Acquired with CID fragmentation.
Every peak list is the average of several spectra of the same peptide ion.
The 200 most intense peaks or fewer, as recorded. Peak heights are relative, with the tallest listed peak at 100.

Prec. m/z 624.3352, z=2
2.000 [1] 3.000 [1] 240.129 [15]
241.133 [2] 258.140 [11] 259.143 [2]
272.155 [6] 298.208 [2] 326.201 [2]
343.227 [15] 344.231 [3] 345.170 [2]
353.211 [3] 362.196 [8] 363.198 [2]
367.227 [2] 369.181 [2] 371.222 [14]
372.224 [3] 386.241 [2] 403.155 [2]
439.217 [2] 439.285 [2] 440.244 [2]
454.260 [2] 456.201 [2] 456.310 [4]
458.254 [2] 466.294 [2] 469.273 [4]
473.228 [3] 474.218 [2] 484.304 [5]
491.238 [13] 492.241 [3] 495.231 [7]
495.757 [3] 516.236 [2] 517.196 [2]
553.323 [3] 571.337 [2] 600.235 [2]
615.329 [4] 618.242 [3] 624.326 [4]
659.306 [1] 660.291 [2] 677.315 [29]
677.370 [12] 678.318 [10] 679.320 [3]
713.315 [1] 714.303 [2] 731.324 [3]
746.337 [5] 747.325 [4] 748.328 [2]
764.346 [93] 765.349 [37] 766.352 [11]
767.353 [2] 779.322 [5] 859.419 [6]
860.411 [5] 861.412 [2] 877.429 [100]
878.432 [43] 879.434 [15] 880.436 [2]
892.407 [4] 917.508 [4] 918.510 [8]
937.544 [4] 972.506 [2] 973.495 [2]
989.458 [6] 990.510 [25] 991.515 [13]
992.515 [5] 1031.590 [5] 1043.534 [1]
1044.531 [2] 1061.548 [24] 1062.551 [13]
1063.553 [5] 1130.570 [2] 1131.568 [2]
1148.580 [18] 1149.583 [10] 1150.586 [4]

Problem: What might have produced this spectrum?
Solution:
1) VSAILSWENTK, probability 0.99

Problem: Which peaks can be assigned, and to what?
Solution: 240.129 is b3-H2O, 241.133 is b3-H2O iso1, 258.140 is b3, 259.143 is b3 iso1, 272.155 is int. SAI, 298.208 is int. AIL, 343.227 is a4, 344.231 is a4 iso1, 345.170 is y3-NH3, 353.211 is b4-H2O, 362.196 is y3, 363.198 is y3 iso1, 371.222 is b4, 372.224 is b4 iso1, 403.155 is int. SWE, 439.217 is y7 2+, 456.310 is a5, 466.294 is b5-H2O, 473.228 is y4-H2O, 484.304 is b5, 491.238 is y4, 492.241 is y4 iso1, 495.757 is y8 2+, 516.236 is int. LSWE, 517.196 is int. SWEN, 553.323 is b6-H2O, 571.337 is b6, 624.326 is p 2+, 659.306 is y5-H2O, 660.291 is y5-NH3, 677.315 is y5, 678.318 is y5 iso1, 679.320 is y5 iso2, 746.337 is y6-H2O, 747.325 is y6-NH3, 748.328 is y6-NH3 iso1, 764.346 is y6, 765.349 is y6 iso1, 766.352 is y6 iso2, 767.353 is y6 iso3, 859.419 is y7-H2O, 860.411 is y7-NH3, 861.412 is y7-NH3 iso1, 877.429 is y7, 878.432 is y7 iso1, 879.434 is y7 iso2, 880.436 is y7 iso3, 972.506 is y8-H2O, 973.495 is y8-NH3, 990.510 is y8, 991.515 is y8 iso1, 992.515 is y8 iso2, 1043.534 is y9-H2O, 1044.531 is y9-NH3, 1061.548 is y9, 1062.551 is y9 iso1, 1063.553 is y9 iso2, 1130.570 is y10-H2O, 1131.568 is y10-H2O iso1, 1148.580 is y10, 1149.583 is y10 iso1, 1150.586 is y10 iso2

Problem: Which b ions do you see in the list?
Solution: b3, b4, b5 and b6.

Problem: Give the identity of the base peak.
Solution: The peak at m/z 877.429 is assigned to y7, which represents the last 7 residues (LSWENTK), charge 1+.

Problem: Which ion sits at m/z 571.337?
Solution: m/z 571.337 is assigned as b6, that is, the first 6 residues (VSAILS), charge 1+.

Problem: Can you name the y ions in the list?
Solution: y3, y4, y5, y6, y7, y8, y9 and y10.